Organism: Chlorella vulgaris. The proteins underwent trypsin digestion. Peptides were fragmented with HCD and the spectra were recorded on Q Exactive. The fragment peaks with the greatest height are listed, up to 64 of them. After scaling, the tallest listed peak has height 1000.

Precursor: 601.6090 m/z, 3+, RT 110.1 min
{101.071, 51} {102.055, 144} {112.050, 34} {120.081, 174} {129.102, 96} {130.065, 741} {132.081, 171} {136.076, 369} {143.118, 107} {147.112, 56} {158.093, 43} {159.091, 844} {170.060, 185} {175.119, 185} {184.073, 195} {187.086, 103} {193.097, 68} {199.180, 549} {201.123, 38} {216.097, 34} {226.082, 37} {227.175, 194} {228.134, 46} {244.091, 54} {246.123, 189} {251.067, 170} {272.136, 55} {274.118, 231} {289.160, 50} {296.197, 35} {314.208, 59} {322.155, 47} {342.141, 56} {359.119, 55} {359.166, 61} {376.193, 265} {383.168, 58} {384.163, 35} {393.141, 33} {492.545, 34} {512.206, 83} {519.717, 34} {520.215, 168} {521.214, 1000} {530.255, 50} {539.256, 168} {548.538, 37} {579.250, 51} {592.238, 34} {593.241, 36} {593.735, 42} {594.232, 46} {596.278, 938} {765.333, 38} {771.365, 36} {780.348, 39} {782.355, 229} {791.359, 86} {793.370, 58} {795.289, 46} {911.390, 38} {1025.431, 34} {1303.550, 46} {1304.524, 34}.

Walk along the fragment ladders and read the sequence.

Precursor (3+) at m/z 601.6090: neutral mass 1801.805 Da.

Reading the y ions from the C-terminus, with water plus a proton (19.018) as the start:
y1 175.119: +156.101 = R
y2 289.160: +114.041 = N
y3 376.193: +87.033 = S
y4 539.256: +163.063 = Y
y5 596.278: +57.022 = G
y6 782.355: +186.077 = W
y7 911.390: +129.035 = E
y8 1025.431: +114.041 = N
Delta mass, final y ion to intact peptide (MH+): 777.38 = a gap, not read here

With a proton (1.007) as the starting point, the b ladder from the N-terminus reads:
b2 227.175: +226.168 = a mass that would fit L/I + L/I
b3 314.208: +87.033 = S

Across the two ladders, b 314.208 to the complement of y 1025.431: 464.18 = a gap, not read here

So far the sequence reads {226.168}S{464.18}NEWGYSNR, with masses in place of the unread parts.

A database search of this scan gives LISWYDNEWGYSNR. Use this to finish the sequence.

226.168: LI, 226.168 by calculation
464.18: WYD, 464.170 by calculation
Peptide mass: 1801.806 Da (calculated).

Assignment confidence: high
Peaks accounted for:
175.12 → y1
289.16 → y2
376.19 → y3
539.26 → y4
596.28 → y5
782.36 → y6
911.39 → y7
1025.43 → y8
227.18 → b2
314.21 → b3
158.09 → y1-NH3
272.14 → y2-NH3
359.17 → y3-NH3
579.25 → y5-NH3
765.33 → y6-NH3
383.17 → y6-NH3 2+
296.20 → b3-H2O
199.18 → a2
201.12 → internal-IS
216.10 → internal-NE-CO
226.08 → internal-NE-H2O
244.09 → internal-NE
246.12 → internal-SW-CO
274.12 → internal-SW
359.12 → internal-DNE
393.14 → internal-YDN
102.06 → imm E
136.08 → imm Y
159.09 → imm W